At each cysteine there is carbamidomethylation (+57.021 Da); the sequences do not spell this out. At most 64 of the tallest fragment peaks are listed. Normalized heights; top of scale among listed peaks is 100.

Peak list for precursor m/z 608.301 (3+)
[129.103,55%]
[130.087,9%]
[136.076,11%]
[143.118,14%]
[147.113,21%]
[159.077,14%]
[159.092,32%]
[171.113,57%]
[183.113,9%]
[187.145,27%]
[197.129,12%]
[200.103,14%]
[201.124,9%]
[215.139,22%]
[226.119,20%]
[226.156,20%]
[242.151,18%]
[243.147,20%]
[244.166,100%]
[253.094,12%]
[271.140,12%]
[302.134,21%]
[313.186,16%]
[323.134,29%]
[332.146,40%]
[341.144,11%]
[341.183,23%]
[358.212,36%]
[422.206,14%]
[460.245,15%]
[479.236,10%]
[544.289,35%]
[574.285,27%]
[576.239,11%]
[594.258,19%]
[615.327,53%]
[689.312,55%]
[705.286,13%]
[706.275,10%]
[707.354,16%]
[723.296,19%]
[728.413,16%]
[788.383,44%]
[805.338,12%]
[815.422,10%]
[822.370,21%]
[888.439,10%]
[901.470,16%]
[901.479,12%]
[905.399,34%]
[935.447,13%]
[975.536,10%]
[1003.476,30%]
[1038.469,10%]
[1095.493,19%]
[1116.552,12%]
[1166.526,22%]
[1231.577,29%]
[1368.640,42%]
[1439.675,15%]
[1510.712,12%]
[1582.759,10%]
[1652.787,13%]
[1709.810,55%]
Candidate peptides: {"LGAAAAHDIDCLAWNPK": "99%"}
Formula: C80H123N23O24S; Bonds covered: 16 of 16; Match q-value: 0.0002; Protein: Protein transport protein SEC31 (SMACR_06728, A0A8S8ZL78)
Annotated peaks:
129.103,y1-H2O
130.087,y1-NH3
143.118,a2
147.113,y1
159.092,immonium W
171.113,b2
200.103,internal GAA
226.156,y2-H2O
242.151,b3
244.166,y2
253.094,internal HD
271.140,internal GAAA
313.186,b4
341.183,y3-NH3
358.212,y3
544.289,y4
615.327,y5
707.354,b8
728.413,y6
888.439,y7
1003.476,y8
1095.493,b11
1116.552,y9
1231.577,y10
1368.640,y11
1439.675,y12
1510.712,y13
1652.787,y15
1709.810,y16

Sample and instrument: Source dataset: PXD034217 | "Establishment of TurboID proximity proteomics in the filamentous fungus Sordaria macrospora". Derived from Sordaria macrospora. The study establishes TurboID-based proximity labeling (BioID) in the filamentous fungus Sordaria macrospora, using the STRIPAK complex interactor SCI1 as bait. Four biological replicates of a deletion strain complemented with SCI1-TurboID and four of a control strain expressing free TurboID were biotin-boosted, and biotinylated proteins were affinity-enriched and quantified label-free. Sample details: material: mycelium; medium: Sordaria Westergaard's medium with 50 nM biotin and 40 mg/L arginine; time: 4 days growth; treatment: biotin boost 10 µM, 30 min; extract: biotin affinity purification (Strep-Tactin). Proteins were proteolysed with trypsin. Instrument for these spectra: Q Exactive HF. The software merged each recognised isotope cluster into one peak at charge 1.